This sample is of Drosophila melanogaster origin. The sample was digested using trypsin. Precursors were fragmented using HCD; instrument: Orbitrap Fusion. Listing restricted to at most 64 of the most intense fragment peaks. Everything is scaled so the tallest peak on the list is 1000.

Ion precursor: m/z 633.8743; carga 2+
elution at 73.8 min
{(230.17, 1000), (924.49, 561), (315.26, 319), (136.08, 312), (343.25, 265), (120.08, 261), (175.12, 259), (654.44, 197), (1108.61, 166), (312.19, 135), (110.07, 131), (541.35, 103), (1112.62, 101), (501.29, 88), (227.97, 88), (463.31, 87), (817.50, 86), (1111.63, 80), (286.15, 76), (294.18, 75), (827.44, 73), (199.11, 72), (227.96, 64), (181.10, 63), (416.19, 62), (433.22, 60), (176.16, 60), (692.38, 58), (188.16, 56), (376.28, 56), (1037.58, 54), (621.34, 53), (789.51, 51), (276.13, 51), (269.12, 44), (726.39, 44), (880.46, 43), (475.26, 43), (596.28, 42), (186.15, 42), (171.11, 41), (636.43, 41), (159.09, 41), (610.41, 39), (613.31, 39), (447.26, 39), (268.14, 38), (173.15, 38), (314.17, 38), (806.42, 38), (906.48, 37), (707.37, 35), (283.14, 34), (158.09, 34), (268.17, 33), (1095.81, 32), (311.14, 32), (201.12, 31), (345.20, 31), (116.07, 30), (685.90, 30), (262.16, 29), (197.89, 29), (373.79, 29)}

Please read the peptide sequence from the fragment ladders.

Precursor m/z = 633.8743, charge = 2+, neutral mass = 1265.734 Da.

y series from the C-terminal end, starting value H2O + H+ (19.018):
y1 175.12: +156.10 = R
y(n) 613.31: +438.19 = an open gap
y(n) 726.39: +113.08 = L/I
y(n) 827.44: +101.05 = T
y(n) 924.49: +97.05 = P
Difference between MH+ and the last y ion: 342.25 = L/I with the terminal +229.16

b-ion ladder, read starting at the N-terminus, from a single proton (1.007):
b1 343.25: +342.24 = L/I with the terminal +229.16
b3 541.35: +198.10 = possibly P + T (order not shown)
b4 654.44: +113.09 = L/I
b5 817.50: +163.06 = Y
Delta mass, final b ion to full peptide (MH+ minus water): 431.23 = an open gap

Joining the ladders at b 817.50 and y 175.12: 275.13 = possibly F + Q (order not shown)

Reading, N- to C-terminus: (tmt)-LPTLY[275.13]R (unresolved stretches are given as masses). Leu and Ile weigh the same, so both are written L.

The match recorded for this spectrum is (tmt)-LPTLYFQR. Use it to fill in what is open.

275.13: FQ, 275.127 by calculation
Calculated mass 1265.733 Da; observed 1265.734 Da.

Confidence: 0.99
Ion assignments: 120.08 is immonium F, 136.08 is immonium Y, 158.09 is y_1-NH3, 171.11 is internal-PT-CO, 175.12 is y_1, 181.10 is internal-PT-H2O, 199.11 is internal-PT, 230.17 is whole tag, 276.13 is internal-FQ, 283.14 is internal-YF-CO, 286.15 is y_2-NH3, 294.18 is internal-PTL-H2O, 311.14 is internal-YF, 312.19 is internal-PTL, 315.26 is a_1, 343.25 is b_1, 433.22 is y_3-NH3, 475.26 is internal-PTLY, 541.35 is b_3, 596.28 is y_4-NH3, 613.31 is y_4, 636.43 is b_4-H2O, 654.44 is b_4, 726.39 is y_5, 789.51 is a_5, 817.50 is b_5, 827.44 is y_6, 906.48 is y_7-H2O, 924.49 is y_7